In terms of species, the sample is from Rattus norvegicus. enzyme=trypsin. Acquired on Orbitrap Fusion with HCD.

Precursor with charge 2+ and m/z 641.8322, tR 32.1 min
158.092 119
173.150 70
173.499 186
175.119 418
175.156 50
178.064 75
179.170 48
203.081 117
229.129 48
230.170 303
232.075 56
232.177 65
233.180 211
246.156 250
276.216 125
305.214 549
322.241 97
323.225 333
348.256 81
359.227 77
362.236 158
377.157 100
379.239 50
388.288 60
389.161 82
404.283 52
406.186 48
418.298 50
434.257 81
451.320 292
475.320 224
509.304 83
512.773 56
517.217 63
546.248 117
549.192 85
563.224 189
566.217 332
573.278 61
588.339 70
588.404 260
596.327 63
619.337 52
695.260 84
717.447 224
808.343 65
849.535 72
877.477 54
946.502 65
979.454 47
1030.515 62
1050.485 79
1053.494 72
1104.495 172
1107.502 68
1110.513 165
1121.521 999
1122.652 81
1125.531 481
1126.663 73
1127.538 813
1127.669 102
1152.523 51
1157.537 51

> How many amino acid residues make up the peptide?
Residues: 8.

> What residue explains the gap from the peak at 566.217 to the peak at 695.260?
Between the peaks lies a gap of 129.043, matching glutamate (E), for which the residue mass is 129.043.

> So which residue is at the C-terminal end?
Arginine, R.

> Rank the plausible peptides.
1) [+304.2071]-GLLEC[+57.0215]C[+57.0215]AR - 99%

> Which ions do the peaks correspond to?
175.119: y1, 246.156: y2, 406.186: y3, 566.217: y4, 695.260: y5, 808.343: y6, 362.236: b1, 475.320: b2, 588.404: b3, 717.447: b4, 877.477: b5, 158.092: y1-NH3, 229.129: y2-NH3, 389.161: y3-NH3, 549.192: y4-NH3, 305.214: tag ion

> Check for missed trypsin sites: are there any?
No missed cleavages.

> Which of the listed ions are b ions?
b1, b2, b3, b4 and b5.

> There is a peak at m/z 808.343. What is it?
The ion y6 accounts for m/z 808.343: the last 6 residues (LECCAR), charge 1+.